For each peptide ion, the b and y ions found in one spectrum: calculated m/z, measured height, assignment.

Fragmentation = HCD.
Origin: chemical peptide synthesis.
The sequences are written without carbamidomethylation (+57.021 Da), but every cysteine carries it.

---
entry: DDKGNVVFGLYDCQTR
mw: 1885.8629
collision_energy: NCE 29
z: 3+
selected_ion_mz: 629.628
mass_to_charge: [175.119, 276.167, 282.632, 315.148, 340.145, 359.156, 364.682, 404.225, 416.178, 421.677, 438.217, 466.727, 478.219, 506.729, 530.221, 564.256, 580.264, 679.283, 728.357, 842.346, 875.426, 886.425, 932.447, 955.430, 1012.452, 1045.531, 1159.520, 1323.622]
int: [8.3, 6.1, 2.2, 3.3, 0.9, 1.4, 6.1, 5.9, 1.7, 17.8, 3.2, 5.3, 5.6, 1.1, 10.6, 39.3, 8.3, 73.0, 39.3, 100.0, 6.8, 2.3, 31.3, 13.8, 43.8, 12.5, 41.1, 0.9]
assignment: ["y(1)", "y(2)", "y(4)^2", "b(6)^2", "y(5)^2", "b(3)", "b(7)^2", "y(3)", "b(4)", "y(6)^2", "b(8)^2", "b(9)^2", "y(7)^2", "y(8)^2", "b(5)", "y(4)", "y(9)^2", "y(5)", "b(7)", "y(6)", "b(8)", "y(15)^2", "b(9)", "y(7)", "y(8)", "b(10)", "y(9)", "b(12)"]

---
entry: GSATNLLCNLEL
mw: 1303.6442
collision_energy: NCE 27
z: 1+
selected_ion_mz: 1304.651
mass_to_charge: [374.229, 431.188, 544.273, 648.302, 657.357, 761.386, 817.387, 874.470, 931.430, 1044.514, 1173.557]
int: [4.1, 4.5, 42.7, 34.5, 63.3, 18.8, 33.7, 7.1, 35.8, 100.0, 43.4]
assignment: ["y(3)", "b(5)", "b(6)", "y(5)", "b(7)", "y(6)", "b(8)", "y(7)", "b(9)", "b(10)", "b(11)"]

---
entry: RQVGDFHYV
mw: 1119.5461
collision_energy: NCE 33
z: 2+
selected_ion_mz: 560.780
mass_to_charge: [281.150, 418.208, 420.709, 502.241, 556.284, 565.277, 703.352, 840.411]
int: [14.8, 6.0, 51.4, 4.9, 71.0, 3.9, 100.0, 28.8]
assignment: ["y(2)", "y(3)", "b(7)^2", "b(8)^2", "b(5)", "y(4)", "b(6)", "b(7)"]

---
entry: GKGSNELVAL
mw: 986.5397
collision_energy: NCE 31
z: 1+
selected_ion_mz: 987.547
mass_to_charge: [186.124, 444.220, 573.263, 686.347, 785.415, 856.452]
int: [9.8, 15.8, 45.6, 57.2, 100.0, 42.6]
assignment: ["b(2)", "b(5)", "b(6)", "b(7)", "b(8)", "b(9)"]

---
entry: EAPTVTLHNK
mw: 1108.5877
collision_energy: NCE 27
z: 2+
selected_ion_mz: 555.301
mass_to_charge: [147.113, 201.087, 261.156, 298.140, 356.211, 398.215, 406.735, 455.261, 490.780, 498.256, 511.299, 599.304, 612.346, 711.415, 812.462, 849.446, 909.515, 963.489, 980.552]
int: [0.9, 3.9, 3.8, 0.3, 0.3, 3.4, 0.4, 100.0, 4.5, 0.5, 3.2, 0.3, 13.5, 6.7, 5.6, 0.5, 11.2, 0.3, 0.1]
assignment: ["y(1)", "b(2)", "y(2)", "b(3)", "y(6)^2", "y(3)", "y(7)^2", "y(8)^2", "y(9)^2", "b(5)", "y(4)", "b(6)", "y(5)", "y(6)", "y(7)", "b(8)", "y(8)", "b(9)", "y(9)"]

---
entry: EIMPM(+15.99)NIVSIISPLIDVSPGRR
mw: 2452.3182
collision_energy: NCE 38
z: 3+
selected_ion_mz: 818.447
mass_to_charge: [175.119, 243.134, 555.325, 598.841, 655.383, 671.395, 755.441, 804.975, 861.517, 918.539, 1040.583, 1109.643]
int: [40.0, 44.2, 27.2, 20.3, 29.2, 37.7, 79.6, 100.0, 28.2, 47.1, 25.5, 14.5]
assignment: ["y(1)", "b(2)", "y(10)^2", "y(11)^2", "y(12)^2", "y(6)", "y(14)^2", "y(15)^2", "y(16)^2", "y(17)^2", "y(19)^2", "y(10)"]

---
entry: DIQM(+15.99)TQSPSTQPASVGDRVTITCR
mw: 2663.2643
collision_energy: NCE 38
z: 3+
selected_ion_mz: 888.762
mass_to_charge: [175.119, 229.118, 335.150, 357.177, 436.197, 453.253, 504.212, 539.277, 549.281, 588.811, 632.327, 650.329, 716.372, 749.397, 780.402, 830.925, 874.441, 905.499, 922.968, 966.484, 1030.513, 1081.037]
int: [45.6, 30.5, 10.8, 43.4, 15.9, 29.9, 15.3, 8.5, 7.5, 8.6, 10.2, 15.3, 59.1, 22.4, 14.4, 6.5, 6.5, 18.9, 100.0, 55.4, 19.3, 26.3]
assignment: ["y(1)", "b(2)", "y(2)", "b(3)", "y(3)", "y(7)^2", "b(4)", "y(9)^2", "y(4)", "y(10)^2", "y(11)^2", "y(5)", "y(13)^2", "y(6)", "y(14)^2", "y(15)^2", "y(16)^2", "y(7)", "y(17)^2", "y(18)^2", "y(19)^2", "y(20)^2"]